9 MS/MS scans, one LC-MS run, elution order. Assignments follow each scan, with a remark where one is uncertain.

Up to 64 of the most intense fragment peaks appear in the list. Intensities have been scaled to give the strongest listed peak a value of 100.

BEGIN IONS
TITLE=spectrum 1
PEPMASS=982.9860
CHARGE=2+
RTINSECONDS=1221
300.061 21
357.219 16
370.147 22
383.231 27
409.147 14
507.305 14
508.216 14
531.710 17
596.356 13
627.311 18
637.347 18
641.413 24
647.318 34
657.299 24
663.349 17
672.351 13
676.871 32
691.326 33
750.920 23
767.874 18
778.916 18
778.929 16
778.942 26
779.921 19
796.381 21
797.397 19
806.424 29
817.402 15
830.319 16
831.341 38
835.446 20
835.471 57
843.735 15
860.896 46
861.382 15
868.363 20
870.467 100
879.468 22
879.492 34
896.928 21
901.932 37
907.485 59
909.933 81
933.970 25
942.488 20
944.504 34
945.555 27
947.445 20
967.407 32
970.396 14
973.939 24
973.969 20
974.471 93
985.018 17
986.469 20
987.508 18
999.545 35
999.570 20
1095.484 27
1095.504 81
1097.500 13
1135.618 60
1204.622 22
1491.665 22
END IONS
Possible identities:
- C(+47.98)GSLGNIHHKPGGGQVEVK | 0.40
- another sequence or form | 0.60
Interpreted peaks:
357.219	y3-H2O+
409.147	b4+
778.916	y15++
835.471	y16++
870.467	y9+
907.485	y18++
909.933	b18++
967.407	b9+
973.969	precursor-H2O++
974.471	precursor-NH3++
1095.504	b10+
1135.618	y11+
1491.665	b15+

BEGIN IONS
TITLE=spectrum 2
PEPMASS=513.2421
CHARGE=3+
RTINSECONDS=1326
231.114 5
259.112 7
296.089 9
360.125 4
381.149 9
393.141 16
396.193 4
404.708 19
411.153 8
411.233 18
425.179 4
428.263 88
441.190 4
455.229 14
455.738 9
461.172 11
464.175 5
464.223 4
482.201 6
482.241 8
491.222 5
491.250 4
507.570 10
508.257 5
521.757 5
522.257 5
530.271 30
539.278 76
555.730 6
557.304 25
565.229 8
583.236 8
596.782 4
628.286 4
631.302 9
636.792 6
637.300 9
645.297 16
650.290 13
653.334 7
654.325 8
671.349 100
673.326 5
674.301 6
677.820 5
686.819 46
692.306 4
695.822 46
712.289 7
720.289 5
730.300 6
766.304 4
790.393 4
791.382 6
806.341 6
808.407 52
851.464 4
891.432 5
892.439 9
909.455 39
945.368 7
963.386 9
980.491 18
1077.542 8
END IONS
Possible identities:
- FES(-18.01)DPATHNEPGVR | 0.55
- FESD(-18.01)PATHNEPGVR | 0.20
- FE(-18.01)SDPATHNEPGVR | 0.10
Interpreted peaks (best match):
259.112	b2-H2O+
381.149	internal-HNE
396.193	y7-NH3++
404.708	y7++
411.153	internal-ES(-18.01)DP
411.233	y4-NH3+
425.179	b8-H2O++
428.263	y4+
455.229	y8++
461.172	b4+
482.201	b9-H2O++
482.241	y9-NH3++
507.570	precursor-NH3+++
530.271	y10-H2O++
539.278	y10++
555.730	b10++
557.304	y5+
596.782	y11++
631.302	y12++
650.290	internal-PATHNE
653.334	y6-H2O+
654.325	y6-NH3+
671.349	y6+
686.819	y13-H2O++
695.822	y13++
712.289	b7-H2O+
730.300	b7+
790.393	y7-H2O+
791.382	y7-NH3+
808.407	y7+
892.439	y8-NH3+
909.455	y8+
963.386	b9-H2O+
980.491	y9+
1077.542	y10+

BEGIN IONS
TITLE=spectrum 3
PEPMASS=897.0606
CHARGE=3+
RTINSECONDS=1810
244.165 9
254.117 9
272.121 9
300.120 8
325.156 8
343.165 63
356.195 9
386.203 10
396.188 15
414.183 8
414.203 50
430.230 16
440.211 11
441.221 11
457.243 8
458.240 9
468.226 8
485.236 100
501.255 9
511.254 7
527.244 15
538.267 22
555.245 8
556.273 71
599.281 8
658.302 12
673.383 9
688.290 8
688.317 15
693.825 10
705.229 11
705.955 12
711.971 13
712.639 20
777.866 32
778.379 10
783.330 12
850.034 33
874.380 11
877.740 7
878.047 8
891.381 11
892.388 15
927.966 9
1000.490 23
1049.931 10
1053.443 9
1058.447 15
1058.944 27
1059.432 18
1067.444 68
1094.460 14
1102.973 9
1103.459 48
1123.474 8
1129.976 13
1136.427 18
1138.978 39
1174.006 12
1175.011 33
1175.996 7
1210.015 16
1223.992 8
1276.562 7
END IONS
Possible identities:
- AAEAAAAPAESAAPAAGEEPSKEEGEPK with an iron(III) ion in place of three protons (+52.911 Da); the site is not settled | 0.40
- another sequence or form | 0.60
Interpreted peaks:
244.165	y2+
254.117	b3-H2O+
272.121	b3+
325.156	b4-H2O+
343.165	b4+
386.203	a5+
396.188	b5-H2O+
414.203	b5+
430.230	y4+
457.243	a6+
485.236	b6+
538.267	b7-H2O+
555.245	internal-PAAGEE
556.273	b7+
658.302	y12++
688.317	y6+
693.825	y13++
777.866	y15++
891.381	precursor-NH3+++
1000.490	y9+
1058.447	y21-H2O++
1058.944	y21-NH3++
1067.444	y21++
1094.460	y22-NH3++
1102.973	y22++
1129.976	y23-NH3++
1174.006	y24++

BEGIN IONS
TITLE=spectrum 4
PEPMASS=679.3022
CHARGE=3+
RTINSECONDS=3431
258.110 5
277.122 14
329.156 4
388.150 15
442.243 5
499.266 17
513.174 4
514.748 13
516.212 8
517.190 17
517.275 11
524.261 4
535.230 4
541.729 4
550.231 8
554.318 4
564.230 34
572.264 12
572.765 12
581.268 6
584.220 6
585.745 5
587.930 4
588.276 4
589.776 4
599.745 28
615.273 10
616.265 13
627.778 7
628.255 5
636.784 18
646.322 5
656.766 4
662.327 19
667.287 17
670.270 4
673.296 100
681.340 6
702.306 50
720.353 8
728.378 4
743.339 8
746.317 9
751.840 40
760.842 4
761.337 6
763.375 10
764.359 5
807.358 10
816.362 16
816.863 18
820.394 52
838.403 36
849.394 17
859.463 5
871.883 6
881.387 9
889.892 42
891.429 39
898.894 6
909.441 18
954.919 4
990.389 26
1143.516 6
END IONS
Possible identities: no peptide assigned

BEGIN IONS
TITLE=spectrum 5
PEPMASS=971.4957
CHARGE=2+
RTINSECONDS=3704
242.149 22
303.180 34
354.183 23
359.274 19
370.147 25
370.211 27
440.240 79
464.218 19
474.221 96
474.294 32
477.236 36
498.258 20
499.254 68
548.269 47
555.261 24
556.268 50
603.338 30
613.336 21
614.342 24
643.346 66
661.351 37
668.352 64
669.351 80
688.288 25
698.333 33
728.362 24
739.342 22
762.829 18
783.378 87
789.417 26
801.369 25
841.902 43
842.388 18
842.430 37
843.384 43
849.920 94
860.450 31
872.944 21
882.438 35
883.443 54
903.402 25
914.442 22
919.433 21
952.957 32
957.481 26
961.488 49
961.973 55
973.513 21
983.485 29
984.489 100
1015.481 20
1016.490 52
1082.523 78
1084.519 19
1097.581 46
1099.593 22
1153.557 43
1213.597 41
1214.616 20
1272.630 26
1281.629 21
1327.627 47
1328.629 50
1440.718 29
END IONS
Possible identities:
- TVFEALQAPAC(+71.04)HEN(+0.98)LVK | 0.80
- another sequence or form | 0.20
Interpreted peaks:
474.294	y4+
477.236	b4+
548.269	b5+
603.338	y5+
643.346	b6-H2O+
661.351	b6+
789.417	b7+
842.430	b8-H2O+
860.450	b8+
914.442	y7+
1082.523	y9+
1153.557	y10+
1281.629	y11+

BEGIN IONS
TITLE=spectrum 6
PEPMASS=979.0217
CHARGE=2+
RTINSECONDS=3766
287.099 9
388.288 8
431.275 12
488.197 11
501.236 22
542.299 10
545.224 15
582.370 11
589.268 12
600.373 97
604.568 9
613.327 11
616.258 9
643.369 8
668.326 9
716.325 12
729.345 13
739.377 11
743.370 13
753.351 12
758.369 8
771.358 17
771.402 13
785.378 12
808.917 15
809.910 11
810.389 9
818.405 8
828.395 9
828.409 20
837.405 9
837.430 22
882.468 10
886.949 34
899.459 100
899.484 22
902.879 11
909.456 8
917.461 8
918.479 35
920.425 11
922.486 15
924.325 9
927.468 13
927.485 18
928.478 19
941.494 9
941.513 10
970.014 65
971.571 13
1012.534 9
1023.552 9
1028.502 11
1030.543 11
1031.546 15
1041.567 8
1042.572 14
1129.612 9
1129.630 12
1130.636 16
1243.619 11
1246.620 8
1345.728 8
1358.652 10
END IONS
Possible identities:
- IAVGSDADVVIW(+15.99)DPDKLK | 0.75
- another sequence or form | 0.25
Interpreted peaks:
388.288	y3+
582.370	y5-H2O+
600.373	y5+
729.345	b8+
808.917	y14++
810.389	b9-H2O+
828.409	b9+
837.430	y15++
886.949	y16++
899.459	y7-H2O+
899.484	a10+
909.456	b10-H2O+
917.461	y7+
922.486	y17++
927.485	b10+
970.014	precursor-H2O++
1012.534	y8-H2O+
1030.543	y8+
1129.630	y9+
1130.636	y9+ M+1

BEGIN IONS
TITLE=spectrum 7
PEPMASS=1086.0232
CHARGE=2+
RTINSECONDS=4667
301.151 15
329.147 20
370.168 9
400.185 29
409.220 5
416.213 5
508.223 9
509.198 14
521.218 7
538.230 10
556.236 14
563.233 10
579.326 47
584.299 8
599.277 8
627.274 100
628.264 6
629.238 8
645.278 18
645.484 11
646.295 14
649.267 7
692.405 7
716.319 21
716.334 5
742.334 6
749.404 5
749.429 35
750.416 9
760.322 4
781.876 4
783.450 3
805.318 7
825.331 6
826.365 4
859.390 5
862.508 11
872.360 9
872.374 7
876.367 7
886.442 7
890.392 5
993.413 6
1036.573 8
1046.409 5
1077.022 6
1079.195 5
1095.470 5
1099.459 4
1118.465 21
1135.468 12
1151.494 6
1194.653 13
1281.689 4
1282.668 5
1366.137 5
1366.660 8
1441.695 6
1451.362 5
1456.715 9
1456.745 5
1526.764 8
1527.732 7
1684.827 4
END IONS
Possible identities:
- (+27.99)-SNVASSAAC(+71.04)SSASSLGLGLAYR | 0.90
Mods: formylation on the N-terminus and propionamide on C9; Residues the ladder does not order: S1-V3, S6-A7, S11-A12, G18-L19, A20-R22
Interpreted peaks:
301.151	a3+
329.147	b3+
400.185	b4+
409.220	y3+
556.236	b6-H2O+
579.326	y5+
627.274	b7-H2O+
628.264	b7-NH3+
645.278	b7+
692.405	y6+
716.319	b8+
749.429	y7+
862.508	y8+
872.360	b9-H2O+
886.442	y18++
1036.573	y10+
1046.409	b11-H2O+
1077.022	precursor-H2O++
1135.468	b12+
1194.653	y12+
1281.689	y13+
1526.764	y15+
1684.827	y17+

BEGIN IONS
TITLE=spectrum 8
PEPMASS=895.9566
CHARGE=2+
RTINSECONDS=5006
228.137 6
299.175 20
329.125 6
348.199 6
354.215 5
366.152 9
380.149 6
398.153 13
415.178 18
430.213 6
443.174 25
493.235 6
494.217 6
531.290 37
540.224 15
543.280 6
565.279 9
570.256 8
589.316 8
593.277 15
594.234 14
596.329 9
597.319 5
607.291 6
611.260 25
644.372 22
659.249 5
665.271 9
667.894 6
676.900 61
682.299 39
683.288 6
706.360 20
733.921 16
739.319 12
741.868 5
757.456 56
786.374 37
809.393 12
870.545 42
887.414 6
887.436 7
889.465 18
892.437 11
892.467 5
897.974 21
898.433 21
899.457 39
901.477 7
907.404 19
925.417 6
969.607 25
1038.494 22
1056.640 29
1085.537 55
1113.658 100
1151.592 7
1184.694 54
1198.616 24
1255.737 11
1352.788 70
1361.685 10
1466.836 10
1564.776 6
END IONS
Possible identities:
- VQAMYIWIDGT(-18.01)GEGLR | 0.55
- VQAMYIWID(-18.01)GTGEGLR | 0.35
Interpreted peaks (best match):
228.137	b2+
299.175	b3+
366.152	internal-AMY
430.213	b4+
531.290	y5+
543.280	y10++
565.279	a5+
593.277	b5+
706.360	b6+
786.374	y8+
887.436	precursor-NH3++
892.437	b7+
899.457	y9+
1085.537	y10+
1198.616	y11+
1361.685	y12+

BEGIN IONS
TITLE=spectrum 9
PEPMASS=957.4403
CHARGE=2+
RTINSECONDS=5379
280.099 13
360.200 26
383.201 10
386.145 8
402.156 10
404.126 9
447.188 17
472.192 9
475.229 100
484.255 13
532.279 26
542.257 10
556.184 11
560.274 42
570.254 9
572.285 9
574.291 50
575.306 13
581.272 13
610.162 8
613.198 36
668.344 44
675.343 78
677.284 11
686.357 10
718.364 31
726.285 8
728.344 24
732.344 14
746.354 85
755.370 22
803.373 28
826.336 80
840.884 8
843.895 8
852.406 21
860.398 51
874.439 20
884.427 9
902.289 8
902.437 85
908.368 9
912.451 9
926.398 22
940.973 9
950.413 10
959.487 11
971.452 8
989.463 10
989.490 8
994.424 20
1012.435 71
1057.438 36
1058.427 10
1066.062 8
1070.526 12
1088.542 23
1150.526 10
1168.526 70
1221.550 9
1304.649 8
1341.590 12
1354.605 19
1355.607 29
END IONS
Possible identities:
- FSPDLWGVSVC(+47.98)TVDGQR | 0.90
Mods: trioxidation on C11; Residues the ladder does not order: F1-D4, G15-R17
Interpreted peaks:
360.200	y3+
447.188	b4+
475.229	y4+
532.279	a5+
542.257	b5-H2O+
560.274	b5+
574.291	y5+
668.344	internal-PDLWGV
675.343	y6+
728.344	b6-H2O+
746.354	b6+
803.373	b7+
826.336	y7+
884.427	b8-H2O+
902.437	b8+
908.368	y8-NH3+
971.452	b9-H2O+
989.463	b9+
994.424	y9-H2O+
1012.435	y9+
1070.526	b10-H2O+
1088.542	b10+
1150.526	y11-H2O+
1168.526	y11+
1354.605	y12+
1355.607	y12+ M+1

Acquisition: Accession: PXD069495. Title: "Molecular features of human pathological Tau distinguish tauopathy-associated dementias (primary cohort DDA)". Organism: Homo sapiens. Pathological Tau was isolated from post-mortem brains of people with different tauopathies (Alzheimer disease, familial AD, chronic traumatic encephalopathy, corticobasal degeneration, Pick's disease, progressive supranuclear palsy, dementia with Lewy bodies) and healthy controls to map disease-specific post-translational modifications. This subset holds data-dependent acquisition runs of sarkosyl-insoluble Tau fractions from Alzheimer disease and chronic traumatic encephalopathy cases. Recorded for this sample: material: cerebral cortex; clinical group: chronic traumatic encephalopathy; extract: sarkosyl-insoluble fraction. The enzyme used for digestion was trypsin. Run on timsTOF Pro.